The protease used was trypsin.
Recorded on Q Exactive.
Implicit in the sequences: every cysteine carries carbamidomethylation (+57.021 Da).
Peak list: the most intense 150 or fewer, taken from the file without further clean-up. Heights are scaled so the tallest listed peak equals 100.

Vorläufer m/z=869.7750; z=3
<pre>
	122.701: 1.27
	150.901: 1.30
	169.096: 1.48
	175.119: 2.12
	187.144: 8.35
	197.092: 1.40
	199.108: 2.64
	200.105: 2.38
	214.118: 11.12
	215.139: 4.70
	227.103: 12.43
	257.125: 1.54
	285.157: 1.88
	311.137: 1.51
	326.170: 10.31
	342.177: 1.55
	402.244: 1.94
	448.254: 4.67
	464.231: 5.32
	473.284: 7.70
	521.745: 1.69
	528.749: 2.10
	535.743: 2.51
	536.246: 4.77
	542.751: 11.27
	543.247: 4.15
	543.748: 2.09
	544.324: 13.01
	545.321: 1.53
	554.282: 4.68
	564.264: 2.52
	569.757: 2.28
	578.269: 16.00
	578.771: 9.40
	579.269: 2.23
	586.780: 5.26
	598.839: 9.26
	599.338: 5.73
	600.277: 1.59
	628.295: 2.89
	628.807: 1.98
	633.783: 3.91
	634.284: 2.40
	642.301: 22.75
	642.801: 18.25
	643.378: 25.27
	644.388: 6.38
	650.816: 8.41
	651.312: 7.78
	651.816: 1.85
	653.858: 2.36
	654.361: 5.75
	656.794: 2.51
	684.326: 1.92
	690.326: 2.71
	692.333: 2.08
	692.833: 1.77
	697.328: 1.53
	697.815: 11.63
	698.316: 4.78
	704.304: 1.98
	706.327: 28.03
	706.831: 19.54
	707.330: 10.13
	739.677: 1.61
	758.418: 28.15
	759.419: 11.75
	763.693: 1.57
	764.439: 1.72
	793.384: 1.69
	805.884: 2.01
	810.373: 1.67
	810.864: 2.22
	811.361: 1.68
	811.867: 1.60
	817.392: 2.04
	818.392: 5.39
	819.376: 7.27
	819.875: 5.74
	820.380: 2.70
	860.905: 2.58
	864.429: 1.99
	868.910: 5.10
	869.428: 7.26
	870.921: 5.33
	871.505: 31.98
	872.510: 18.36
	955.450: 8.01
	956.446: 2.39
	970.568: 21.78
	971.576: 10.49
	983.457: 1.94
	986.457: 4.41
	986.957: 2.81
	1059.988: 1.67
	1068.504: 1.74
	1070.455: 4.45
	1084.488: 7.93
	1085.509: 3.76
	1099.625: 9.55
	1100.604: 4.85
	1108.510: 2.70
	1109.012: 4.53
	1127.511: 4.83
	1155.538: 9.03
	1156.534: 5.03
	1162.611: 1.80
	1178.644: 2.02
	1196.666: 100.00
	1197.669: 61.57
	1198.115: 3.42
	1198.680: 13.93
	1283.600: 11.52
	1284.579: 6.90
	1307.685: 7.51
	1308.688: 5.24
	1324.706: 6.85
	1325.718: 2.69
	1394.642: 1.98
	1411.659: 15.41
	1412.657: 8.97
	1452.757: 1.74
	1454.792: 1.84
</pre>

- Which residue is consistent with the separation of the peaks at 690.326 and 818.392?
  Taking the difference yields 128.066, in agreement with glutamine (Q), residue mass 128.059.

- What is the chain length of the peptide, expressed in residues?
  Peptide length = 24 residues.

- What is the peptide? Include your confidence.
  * VNAGPNHQHEAQQPEVLDVAALNR (confidence 99%)

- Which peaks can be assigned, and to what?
  y1 175.119; b2-NH3 197.092; internal-PE-CO 199.108; internal-AQ 200.105; b2 214.118; internal-PE 227.103; internal-QQ 257.125; b3 285.157; internal-PEV 326.170; b4 342.177; y3 402.244; y4 473.284; b6-NH3 536.246; b10(2+) 542.751; b10(2+) iso1 543.247; b10(2+) iso2 543.748; y5 544.324; internal-PEVLD 554.282; b11-NH3(2+) 569.757; b11(2+) 578.269; b11(2+) iso1 578.771; b11(2+) iso2 579.269; y11(2+) 598.839; y11(2+) iso1 599.338; b12-NH3(2+) 633.783; b12-NH3(2+) iso1 634.284; b12(2+) 642.301; b12(2+) iso1 642.801; y6 643.378; y12-H2O(2+) 653.858; y12-NH3(2+) 654.361; b7 690.326; b13-H2O(2+) 697.328; b13-NH3(2+) 697.815; b13-NH3(2+) iso1 698.316; b13(2+) 706.327; b13(2+) iso1 706.831; b13(2+) iso2 707.330; y7 758.418; y7 iso1 759.419; b15-H2O(2+) 810.373; b15-NH3(2+) 810.864; b15-NH3(2+) iso1 811.361; b15-NH3(2+) iso2 811.867; b8 818.392; b15(2+) 819.376; b15(2+) iso1 819.875; b15(2+) iso2 820.380; y8 871.505; y8 iso1 872.510; b9 955.450; b9 iso1 956.446; y9 970.568; y9 iso1 971.576; b10 1084.488; y10 1099.625; b11 1155.538; b11 iso1 1156.534; y11-H2O 1178.644; y11 1196.666; y11 iso1 1197.669; y11 iso2 1198.680; b12 1283.600; y12-NH3 1307.685; y12-NH3 iso1 1308.688; y12 1324.706; y12 iso1 1325.718; b13-NH3 1394.642; b13 1411.659; b13 iso1 1412.657; y13 1452.757

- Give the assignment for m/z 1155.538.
  The peak at m/z 1155.538 belongs to b11, i.e. the first 11 residues (VNAGPNHQHEA), charge 1+.